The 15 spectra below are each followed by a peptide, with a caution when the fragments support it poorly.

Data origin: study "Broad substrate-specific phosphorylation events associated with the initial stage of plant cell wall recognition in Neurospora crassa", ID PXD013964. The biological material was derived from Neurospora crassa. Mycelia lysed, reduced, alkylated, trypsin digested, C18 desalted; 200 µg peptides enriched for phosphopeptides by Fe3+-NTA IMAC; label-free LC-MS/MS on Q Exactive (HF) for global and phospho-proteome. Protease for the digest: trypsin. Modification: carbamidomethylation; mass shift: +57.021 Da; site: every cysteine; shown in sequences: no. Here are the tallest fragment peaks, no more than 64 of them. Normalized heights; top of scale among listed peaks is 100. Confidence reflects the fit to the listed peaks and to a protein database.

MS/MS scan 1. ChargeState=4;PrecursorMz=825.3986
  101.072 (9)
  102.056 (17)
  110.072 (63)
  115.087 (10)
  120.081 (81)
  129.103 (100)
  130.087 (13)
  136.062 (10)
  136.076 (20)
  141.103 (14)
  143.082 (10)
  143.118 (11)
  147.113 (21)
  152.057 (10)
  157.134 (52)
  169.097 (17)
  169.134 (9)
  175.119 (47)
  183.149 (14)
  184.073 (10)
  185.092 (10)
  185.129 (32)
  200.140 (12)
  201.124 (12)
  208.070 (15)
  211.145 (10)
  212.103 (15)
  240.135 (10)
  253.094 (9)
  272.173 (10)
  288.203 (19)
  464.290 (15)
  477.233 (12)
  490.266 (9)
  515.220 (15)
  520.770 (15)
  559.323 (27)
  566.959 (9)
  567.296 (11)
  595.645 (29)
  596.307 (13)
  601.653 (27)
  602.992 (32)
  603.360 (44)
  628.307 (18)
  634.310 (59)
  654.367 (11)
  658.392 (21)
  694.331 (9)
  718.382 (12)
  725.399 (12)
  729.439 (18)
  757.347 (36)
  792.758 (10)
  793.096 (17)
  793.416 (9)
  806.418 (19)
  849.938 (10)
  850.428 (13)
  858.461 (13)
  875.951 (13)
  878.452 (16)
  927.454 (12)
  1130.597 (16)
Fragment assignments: 110.07 -> immonium H; 120.08 -> immonium F; 157.13 -> a2; 175.12 -> y1; 185.13 -> b2; 288.20 -> y2; 559.32 -> y5; 658.39 -> y6; 725.40 -> y14++; 729.44 -> y7; 850.43 -> y16-H2O++
Leading candidate: ALAS[Phospho]PTSSRPSPSDFMHHTASPNLAVSSPLR (confidence 30%); ALASPTSSRPS[Phospho]PSDFMHHTASPNLAVSSPLR (confidence 15%)

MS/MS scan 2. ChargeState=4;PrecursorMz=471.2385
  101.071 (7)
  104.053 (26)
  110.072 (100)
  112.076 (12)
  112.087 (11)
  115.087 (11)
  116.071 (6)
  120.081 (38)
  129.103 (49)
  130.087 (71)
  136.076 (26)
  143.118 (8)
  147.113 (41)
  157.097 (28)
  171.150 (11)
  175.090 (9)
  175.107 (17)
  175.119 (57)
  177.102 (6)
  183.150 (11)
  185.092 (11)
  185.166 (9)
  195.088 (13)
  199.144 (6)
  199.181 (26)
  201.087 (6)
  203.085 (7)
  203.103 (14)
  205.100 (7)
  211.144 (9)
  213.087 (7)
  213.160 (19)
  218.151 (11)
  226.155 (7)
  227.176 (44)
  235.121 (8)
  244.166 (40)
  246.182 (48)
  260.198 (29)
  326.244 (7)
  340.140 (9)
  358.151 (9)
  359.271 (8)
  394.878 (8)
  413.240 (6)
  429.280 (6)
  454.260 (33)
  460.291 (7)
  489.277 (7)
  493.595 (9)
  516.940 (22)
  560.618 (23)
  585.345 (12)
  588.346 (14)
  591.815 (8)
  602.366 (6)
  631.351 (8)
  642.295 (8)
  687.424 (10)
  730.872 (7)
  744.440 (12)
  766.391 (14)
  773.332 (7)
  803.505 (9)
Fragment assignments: 104.05 -> immonium M; 112.09 -> immonium R-NH3; 120.08 -> immonium F; 175.11 -> a2; 175.12 -> y1; 185.09 -> b2-H2O; 203.10 -> b2; 454.26 -> y8++; 516.94 -> y14+++; 560.62 -> y15+++; 585.35 -> y5-NH3; 730.87 -> y13-NH3++; 766.39 -> y14-NH3++
Leading candidate: TTMAANRNDGFTSALRR (confidence 85%)
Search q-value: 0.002 | Order not fixed by the main ion series: A4-D9, G10-R16

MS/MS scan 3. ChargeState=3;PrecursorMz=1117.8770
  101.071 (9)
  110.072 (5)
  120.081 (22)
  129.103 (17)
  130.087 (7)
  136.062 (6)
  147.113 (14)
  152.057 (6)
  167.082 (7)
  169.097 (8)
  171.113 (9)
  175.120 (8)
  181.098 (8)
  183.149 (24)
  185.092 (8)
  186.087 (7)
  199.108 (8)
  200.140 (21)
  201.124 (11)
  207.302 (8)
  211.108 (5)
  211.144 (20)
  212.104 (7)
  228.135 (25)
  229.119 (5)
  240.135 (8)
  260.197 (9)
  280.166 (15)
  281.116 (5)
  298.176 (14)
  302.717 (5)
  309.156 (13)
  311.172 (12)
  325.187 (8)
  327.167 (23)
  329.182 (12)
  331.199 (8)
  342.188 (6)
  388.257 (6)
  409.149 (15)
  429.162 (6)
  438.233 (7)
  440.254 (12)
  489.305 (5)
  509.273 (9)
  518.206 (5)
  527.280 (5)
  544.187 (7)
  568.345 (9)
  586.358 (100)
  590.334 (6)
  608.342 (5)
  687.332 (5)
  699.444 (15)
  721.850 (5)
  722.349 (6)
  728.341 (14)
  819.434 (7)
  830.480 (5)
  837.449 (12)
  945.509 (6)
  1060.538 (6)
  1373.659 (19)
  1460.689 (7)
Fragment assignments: -
Leading candidate: no reliable match

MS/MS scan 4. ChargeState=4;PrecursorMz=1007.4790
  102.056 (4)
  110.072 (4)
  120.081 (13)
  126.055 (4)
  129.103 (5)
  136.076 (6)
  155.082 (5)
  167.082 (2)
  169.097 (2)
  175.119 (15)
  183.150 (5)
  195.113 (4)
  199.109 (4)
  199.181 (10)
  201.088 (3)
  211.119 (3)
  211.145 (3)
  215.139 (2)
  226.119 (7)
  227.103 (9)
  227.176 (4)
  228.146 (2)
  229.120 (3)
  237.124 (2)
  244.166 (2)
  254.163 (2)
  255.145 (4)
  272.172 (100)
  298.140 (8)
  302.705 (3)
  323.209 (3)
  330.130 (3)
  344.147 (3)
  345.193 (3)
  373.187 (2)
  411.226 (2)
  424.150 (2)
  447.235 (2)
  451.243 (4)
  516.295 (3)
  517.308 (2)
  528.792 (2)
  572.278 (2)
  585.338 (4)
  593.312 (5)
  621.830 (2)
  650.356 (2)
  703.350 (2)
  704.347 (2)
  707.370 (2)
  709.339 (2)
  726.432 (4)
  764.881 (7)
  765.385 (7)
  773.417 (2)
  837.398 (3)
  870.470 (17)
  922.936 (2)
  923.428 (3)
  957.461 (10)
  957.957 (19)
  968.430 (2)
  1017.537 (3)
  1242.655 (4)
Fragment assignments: 102.06 -> a1; 120.08 -> immonium F; 175.12 -> y1; 215.14 -> a2; 585.34 -> y5; 621.83 -> y12++; 773.42 -> y7; 870.47 -> y8; 1017.54 -> y9; 1242.66 -> y12
Leading candidate: EIKEDKTSEPESEPSPLPEAIT[Phospho]PEAPGAFPSTPAIER (confidence 25%); EIKEDKTSEPESEPS[Phospho]PLPEAITPEAPGAFPSTPAIER (confidence 20%); EIKEDKTSEPES[Phospho]EPSPLPEAITPEAPGAFPSTPAIER (confidence 5%)

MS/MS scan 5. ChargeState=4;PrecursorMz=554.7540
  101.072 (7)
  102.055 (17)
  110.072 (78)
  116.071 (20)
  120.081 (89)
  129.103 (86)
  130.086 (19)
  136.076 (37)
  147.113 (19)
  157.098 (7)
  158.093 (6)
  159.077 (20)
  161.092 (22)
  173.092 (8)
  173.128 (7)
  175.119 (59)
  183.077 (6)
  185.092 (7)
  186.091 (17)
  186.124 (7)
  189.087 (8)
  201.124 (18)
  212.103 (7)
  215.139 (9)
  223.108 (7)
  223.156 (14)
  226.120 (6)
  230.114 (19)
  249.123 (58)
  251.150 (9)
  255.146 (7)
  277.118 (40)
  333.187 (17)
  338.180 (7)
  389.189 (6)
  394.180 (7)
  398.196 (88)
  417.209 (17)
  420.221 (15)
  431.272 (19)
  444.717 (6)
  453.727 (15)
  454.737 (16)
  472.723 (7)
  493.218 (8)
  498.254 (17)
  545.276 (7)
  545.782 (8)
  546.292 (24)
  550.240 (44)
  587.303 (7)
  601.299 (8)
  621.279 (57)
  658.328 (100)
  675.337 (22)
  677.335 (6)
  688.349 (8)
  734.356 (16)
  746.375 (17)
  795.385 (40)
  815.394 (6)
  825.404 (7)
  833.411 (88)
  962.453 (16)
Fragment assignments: 101.07 -> immonium Q; 102.06 -> immonium E; 136.08 -> immonium Y; 158.09 -> y1-NH3; 161.09 -> a2; 175.12 -> y1; 189.09 -> b2; 333.19 -> y3; 493.22 -> y4; 550.24 -> y5; 621.28 -> y6; 734.36 -> y7
Leading candidate: TSYDKDTDGKNQELAGCSAR (confidence 90%)
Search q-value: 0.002 | Order not fixed by the main ion series: T1-S2, Y3-E13, S18-A19

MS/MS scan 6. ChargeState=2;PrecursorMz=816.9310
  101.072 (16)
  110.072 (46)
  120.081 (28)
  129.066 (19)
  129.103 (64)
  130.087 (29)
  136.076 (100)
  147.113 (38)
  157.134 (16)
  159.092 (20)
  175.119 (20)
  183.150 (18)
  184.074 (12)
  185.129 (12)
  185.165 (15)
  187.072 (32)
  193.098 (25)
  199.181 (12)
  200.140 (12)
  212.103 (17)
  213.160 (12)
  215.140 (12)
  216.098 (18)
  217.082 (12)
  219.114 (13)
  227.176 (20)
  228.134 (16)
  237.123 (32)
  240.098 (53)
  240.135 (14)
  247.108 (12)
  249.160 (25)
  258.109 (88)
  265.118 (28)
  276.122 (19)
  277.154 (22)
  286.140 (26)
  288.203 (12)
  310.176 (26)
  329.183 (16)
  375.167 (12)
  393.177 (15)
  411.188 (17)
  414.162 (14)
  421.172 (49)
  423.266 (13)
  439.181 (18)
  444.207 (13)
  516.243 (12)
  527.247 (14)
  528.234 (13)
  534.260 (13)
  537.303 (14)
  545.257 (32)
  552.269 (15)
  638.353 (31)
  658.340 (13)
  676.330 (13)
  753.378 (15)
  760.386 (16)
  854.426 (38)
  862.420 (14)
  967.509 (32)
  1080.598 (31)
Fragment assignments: -
Leading candidate: unassigned

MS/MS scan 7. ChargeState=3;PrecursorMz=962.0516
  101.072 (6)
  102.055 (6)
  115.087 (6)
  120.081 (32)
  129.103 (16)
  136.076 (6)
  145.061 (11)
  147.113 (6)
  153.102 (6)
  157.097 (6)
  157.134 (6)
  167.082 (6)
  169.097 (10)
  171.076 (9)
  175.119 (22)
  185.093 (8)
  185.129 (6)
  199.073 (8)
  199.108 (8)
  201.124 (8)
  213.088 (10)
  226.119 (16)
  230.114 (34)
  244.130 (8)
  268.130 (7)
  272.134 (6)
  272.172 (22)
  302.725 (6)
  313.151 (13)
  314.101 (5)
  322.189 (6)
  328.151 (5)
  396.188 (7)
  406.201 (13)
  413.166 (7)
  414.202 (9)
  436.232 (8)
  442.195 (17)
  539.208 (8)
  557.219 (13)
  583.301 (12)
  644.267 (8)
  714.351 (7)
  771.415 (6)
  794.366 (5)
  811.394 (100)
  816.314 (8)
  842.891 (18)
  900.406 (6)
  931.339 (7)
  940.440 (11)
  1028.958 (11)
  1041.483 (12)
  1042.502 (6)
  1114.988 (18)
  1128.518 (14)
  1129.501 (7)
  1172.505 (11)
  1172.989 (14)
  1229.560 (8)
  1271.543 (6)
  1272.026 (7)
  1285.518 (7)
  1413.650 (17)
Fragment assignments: -
Leading candidate: unassigned

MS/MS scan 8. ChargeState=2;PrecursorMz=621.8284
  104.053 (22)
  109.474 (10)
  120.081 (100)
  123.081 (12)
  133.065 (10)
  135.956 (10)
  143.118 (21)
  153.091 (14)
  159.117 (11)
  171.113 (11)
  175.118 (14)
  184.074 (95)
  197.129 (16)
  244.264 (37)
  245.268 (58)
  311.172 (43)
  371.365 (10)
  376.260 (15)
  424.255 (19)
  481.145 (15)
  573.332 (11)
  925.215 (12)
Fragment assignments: -
Leading candidate: not identified

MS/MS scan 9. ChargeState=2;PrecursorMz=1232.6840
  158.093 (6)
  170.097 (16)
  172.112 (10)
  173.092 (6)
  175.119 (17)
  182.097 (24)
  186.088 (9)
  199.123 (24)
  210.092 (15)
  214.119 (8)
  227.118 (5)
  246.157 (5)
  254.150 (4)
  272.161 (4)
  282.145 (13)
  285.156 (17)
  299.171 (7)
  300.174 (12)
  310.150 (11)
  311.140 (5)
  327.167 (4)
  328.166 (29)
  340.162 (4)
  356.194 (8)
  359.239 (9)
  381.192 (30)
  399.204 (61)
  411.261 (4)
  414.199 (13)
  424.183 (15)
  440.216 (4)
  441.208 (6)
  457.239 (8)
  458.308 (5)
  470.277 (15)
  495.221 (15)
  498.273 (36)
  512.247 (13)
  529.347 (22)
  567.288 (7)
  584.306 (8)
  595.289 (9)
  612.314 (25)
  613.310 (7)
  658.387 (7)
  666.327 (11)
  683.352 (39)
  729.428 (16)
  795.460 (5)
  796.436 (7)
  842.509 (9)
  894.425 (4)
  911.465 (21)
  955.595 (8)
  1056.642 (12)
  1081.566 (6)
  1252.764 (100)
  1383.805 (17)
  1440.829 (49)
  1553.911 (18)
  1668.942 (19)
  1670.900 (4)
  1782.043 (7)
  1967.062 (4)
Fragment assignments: 158.09 -> y1-NH3; 175.12 -> y1; 246.16 -> y2; 359.24 -> y3; 1081.57 -> b9; 1383.81 -> y13
Leading candidate: [Gln->pyro-Glu]-QKLDELQRSLVSEGNQAILLAR (confidence 60%)

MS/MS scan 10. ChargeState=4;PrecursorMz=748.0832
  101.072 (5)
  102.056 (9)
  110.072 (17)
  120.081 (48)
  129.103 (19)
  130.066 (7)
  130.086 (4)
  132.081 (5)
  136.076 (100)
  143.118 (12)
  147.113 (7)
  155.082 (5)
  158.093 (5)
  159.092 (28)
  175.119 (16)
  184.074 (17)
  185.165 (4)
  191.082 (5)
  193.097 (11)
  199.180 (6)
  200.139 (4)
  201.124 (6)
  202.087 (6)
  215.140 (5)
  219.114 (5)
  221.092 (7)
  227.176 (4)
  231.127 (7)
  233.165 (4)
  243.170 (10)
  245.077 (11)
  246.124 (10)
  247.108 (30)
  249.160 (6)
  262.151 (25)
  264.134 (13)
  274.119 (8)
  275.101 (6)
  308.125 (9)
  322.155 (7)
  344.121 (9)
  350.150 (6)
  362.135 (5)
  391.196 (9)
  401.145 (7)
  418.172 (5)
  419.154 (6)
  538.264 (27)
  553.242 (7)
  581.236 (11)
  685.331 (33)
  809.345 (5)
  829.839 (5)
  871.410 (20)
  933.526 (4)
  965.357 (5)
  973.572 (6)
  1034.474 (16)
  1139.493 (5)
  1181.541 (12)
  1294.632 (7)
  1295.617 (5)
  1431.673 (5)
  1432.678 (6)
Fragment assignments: -
Leading candidate: none found

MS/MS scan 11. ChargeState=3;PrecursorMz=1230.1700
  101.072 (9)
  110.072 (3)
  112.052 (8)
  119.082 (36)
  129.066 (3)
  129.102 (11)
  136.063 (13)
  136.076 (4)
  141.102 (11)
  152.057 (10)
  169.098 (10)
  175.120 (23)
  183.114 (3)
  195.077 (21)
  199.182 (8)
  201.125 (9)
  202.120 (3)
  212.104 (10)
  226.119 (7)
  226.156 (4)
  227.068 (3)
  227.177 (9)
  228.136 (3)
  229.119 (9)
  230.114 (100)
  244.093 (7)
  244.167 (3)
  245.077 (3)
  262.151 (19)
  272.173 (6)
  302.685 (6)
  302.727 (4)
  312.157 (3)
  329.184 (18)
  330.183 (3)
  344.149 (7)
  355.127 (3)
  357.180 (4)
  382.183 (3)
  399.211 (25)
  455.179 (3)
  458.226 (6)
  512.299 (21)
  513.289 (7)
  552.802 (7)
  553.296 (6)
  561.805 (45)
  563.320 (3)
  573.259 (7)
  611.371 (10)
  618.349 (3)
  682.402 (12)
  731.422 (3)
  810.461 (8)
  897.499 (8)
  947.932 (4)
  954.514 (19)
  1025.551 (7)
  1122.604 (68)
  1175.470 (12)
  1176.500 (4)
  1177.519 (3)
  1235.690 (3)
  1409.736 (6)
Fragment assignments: -
Leading candidate: unknown

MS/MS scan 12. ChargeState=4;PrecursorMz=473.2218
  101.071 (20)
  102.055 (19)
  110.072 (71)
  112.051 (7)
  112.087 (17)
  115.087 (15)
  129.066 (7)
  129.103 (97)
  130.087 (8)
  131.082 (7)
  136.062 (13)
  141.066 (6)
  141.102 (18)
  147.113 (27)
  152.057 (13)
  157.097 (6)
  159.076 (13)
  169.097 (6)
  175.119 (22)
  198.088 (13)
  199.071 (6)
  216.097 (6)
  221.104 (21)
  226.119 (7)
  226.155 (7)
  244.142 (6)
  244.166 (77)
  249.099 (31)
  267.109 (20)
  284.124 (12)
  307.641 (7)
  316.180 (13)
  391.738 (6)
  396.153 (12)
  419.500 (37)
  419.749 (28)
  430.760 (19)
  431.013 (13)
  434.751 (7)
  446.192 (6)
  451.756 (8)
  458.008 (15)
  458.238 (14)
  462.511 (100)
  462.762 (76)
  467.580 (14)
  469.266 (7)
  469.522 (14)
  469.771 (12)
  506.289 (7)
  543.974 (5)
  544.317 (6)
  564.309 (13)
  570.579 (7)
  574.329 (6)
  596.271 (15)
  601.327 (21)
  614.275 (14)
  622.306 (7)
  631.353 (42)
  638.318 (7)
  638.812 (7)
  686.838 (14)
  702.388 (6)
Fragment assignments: -
Leading candidate: none found

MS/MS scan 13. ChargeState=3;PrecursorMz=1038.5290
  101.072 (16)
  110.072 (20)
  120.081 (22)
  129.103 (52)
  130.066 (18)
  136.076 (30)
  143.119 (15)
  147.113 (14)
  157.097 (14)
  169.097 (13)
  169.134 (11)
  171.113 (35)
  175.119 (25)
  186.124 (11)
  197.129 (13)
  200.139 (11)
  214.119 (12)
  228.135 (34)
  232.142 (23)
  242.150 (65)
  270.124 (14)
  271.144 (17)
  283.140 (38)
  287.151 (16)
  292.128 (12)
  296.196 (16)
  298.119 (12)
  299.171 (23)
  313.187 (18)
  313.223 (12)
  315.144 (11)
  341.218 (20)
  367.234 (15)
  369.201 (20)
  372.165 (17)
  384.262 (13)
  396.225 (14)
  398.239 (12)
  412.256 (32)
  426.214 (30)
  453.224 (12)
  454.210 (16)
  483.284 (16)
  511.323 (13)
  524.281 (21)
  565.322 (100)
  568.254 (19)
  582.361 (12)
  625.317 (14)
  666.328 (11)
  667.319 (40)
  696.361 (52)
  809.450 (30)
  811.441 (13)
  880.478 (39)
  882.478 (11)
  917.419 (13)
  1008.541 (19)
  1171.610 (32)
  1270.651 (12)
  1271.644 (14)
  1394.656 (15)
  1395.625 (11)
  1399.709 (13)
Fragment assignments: -
Leading candidate: no peptide assigned

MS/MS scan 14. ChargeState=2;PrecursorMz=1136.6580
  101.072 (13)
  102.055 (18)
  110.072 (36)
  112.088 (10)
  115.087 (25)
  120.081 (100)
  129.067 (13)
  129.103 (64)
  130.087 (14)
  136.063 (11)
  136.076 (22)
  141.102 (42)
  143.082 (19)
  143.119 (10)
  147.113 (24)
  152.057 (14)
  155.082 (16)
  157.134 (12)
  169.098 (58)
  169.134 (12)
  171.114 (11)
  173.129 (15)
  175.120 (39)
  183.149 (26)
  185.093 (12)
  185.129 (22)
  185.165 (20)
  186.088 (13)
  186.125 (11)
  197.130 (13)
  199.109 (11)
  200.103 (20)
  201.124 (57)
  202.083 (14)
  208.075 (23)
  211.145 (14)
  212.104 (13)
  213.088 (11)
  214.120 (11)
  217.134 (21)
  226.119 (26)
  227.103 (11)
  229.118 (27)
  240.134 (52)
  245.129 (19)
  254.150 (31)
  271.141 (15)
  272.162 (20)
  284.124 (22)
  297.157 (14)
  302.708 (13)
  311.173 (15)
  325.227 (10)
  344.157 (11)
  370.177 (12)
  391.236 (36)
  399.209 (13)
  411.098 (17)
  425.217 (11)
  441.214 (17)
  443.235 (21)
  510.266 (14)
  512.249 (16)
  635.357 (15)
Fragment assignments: -
Leading candidate: no reliable match

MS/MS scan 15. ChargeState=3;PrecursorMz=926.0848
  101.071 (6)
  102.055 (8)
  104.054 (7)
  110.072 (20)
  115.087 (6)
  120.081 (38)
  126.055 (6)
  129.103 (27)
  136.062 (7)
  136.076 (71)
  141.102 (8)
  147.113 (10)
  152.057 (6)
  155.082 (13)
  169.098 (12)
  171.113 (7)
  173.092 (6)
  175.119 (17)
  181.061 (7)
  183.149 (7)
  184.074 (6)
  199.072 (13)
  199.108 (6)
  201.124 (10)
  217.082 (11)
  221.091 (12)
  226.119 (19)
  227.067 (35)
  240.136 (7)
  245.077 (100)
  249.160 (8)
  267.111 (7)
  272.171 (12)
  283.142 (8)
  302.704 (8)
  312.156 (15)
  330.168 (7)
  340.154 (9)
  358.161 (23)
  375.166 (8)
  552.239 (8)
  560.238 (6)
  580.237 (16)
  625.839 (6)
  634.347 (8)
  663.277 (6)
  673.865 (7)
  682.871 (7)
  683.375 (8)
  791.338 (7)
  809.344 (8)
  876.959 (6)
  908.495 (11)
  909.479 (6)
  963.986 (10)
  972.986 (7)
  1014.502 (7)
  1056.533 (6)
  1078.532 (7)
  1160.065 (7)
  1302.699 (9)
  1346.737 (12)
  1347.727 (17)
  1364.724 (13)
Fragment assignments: -
Leading candidate: unknown